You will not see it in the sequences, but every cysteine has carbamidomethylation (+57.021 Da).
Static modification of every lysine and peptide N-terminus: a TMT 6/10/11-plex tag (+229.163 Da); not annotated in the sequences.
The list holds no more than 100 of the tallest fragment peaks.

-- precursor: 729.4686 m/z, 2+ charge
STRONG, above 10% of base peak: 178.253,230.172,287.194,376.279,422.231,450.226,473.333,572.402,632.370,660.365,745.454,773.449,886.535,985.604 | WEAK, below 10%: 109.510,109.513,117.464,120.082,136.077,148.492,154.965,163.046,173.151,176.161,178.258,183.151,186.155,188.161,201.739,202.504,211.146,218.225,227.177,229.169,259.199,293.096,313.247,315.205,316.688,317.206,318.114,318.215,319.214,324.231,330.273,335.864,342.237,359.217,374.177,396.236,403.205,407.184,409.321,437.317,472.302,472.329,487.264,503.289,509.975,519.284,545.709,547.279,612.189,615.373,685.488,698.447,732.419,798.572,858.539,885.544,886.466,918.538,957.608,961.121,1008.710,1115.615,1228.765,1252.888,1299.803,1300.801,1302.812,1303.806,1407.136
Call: GM(diox)PILLVPK (fairly high)
Modified residues: dioxidation on M2 | Molecular formula: C62[13C]8H122N12[15N]2O16S | Theoretical neutral mass: 1456.9093 Da | Precursor error: +9.1 ppm | Explained intensity: 81% | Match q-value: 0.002 | Protein: Ig domain protein (Dhaf_4481, B8FWI4) | Residues: 178-186 | Taxon: Desulfitobacterium hafniense | Neutral mass: 1456.923 Da | Residues the ladder does not order: none
Annotated peaks: y(2)+ (473.33) | b(6)+ (886.54) | b(5)+ (773.45) | whole tag (230.17) | b(2)+ (450.23) | b(7)+ (985.60) | b(4)+ (660.37) | a(4)+ (632.37) | b(1)+ (287.19) | y(1)+ (376.28) | a(2)+ (422.23) | y(3)+ (572.40) | a(5)+ (745.45) | internal PIL (324.23) | internal PI-CO (183.15) | a(6)+ (858.54) | b(3)+ (547.28) | y(4)+ (685.49) | internal PI (211.15) | internal PILL (437.32) | y(7)+ (1008.71) | y(5)+ (798.57) | a(7)+ (957.61) | a(1)+ (259.20) | internal M(diox)PI (374.18) | a(3)+ (519.28) | internal M(diox)PIL (487.26) | internal IL (227.18)

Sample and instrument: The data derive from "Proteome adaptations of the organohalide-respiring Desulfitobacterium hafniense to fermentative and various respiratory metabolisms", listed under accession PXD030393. The sample analysed here came from Desulfitobacterium hafniense DCB-2. Sample conditions: strain: DCB-2; material: cells; extract: OFF-Gel peptide fraction; fraction: 12. The protease here was trypsin. MS2 spectra: HCD, acquired on Orbitrap Fusion Lumos.